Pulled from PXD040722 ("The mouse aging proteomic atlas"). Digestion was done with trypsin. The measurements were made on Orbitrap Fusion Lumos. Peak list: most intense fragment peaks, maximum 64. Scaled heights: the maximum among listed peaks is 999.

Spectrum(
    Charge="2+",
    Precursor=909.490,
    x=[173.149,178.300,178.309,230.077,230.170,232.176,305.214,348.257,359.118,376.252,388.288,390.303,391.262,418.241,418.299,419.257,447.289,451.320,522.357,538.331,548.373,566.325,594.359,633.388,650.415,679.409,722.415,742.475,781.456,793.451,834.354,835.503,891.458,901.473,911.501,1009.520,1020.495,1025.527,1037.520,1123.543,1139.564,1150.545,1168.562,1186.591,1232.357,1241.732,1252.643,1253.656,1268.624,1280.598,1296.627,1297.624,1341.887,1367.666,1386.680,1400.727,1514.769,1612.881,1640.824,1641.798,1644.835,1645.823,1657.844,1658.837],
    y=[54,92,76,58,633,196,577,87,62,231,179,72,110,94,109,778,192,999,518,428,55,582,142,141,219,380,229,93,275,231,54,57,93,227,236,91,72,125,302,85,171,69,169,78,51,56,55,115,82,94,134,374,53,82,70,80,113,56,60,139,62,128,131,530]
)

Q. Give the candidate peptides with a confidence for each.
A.
- [TMTpro]-NFINDEMQAK[TMTpro] (confidence 0.99)

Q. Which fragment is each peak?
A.
ion	m/z
int. ND	230.077
intact tag	305.214
int. NDE	359.118
a1	391.262
b1	419.257
y1	451.320
y2	522.357
a2	538.331
b2	566.325
y3-NH3	633.388
y3	650.415
b3	679.409
y4	781.456
b4	793.451
b5-NH3	891.458
a6	1009.520
b6-NH3	1020.495
y6	1025.527
b6	1037.520
y7	1139.564
b7-H2O	1150.545
b7	1168.562
y8	1252.643
a8	1268.624
b8	1296.627
b9	1367.666

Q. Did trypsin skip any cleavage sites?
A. Missed sites: 0.

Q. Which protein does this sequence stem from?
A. Protein-L-isoaspartate O-methyltransferase domain-containing protein 1 (Pcmtd1, P59913), residues 257 to 266.

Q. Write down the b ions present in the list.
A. b1, b2, b3, b4, b6, b7, b8 and b9.